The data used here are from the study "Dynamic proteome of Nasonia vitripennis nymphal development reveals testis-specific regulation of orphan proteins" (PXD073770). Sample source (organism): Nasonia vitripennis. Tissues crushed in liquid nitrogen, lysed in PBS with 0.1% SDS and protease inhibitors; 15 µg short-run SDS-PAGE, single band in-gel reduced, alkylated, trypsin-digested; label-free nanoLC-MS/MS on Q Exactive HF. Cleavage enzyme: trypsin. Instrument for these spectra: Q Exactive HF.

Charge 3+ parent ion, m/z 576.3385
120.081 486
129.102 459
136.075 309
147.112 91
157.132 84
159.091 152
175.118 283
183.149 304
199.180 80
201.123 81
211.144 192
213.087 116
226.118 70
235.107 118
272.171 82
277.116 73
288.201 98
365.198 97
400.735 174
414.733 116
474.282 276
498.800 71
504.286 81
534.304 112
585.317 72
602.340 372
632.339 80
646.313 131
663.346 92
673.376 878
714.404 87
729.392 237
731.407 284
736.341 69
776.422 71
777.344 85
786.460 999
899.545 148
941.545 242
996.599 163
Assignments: 120.081 [imm(F)], 159.091 [imm(W)], 175.118 [y1], 183.149 [internal PI-CO], 211.144 [internal PI], 277.116 [internal FE], 288.201 [y2], 414.733 [b7^2], 474.282 [y3], 498.800 [y8^2], 585.317 [y4-NH3], 602.340 [y4], 632.339 [b5], 673.376 [y5], 731.407 [b6], 786.460 [y6], 899.545 [y7], 941.545 [b8], 996.599 [y8]
Rank 1: LNKFEVPIIAQWIR
Posterior probability: 99%
Modified residues: none
Calculated monoisotopic mass: 1725.9930 Da
Mass error: +0.4 ppm
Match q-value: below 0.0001
Neutral mass: 1725.994 Da
Residues whose order the peaks leave open: L1-E5